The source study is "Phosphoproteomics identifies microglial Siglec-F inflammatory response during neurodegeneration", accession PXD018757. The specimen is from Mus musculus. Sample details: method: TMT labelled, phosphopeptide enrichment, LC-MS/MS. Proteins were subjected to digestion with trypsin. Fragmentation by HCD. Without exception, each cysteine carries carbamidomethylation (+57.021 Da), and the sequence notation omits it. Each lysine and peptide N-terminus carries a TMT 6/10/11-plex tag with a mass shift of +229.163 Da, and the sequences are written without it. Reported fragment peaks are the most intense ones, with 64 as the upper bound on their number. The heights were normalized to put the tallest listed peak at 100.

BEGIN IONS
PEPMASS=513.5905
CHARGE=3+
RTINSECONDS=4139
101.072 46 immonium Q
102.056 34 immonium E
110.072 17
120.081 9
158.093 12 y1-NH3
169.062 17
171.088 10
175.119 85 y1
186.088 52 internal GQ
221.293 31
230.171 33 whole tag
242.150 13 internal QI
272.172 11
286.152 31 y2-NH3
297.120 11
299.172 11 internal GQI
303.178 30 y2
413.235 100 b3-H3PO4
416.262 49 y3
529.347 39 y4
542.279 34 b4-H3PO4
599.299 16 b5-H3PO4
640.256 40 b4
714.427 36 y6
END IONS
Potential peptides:
1) GS(ph)GEGQGQILQR [0.99]
Mods: phosphorylation on S2
Elemental formula: C57[13C]4H105N19[15N]O24P
Mass error: +2.9 ppm
Share of listed intensity explained: 86%
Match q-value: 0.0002
Observed mass: 1537.750 Da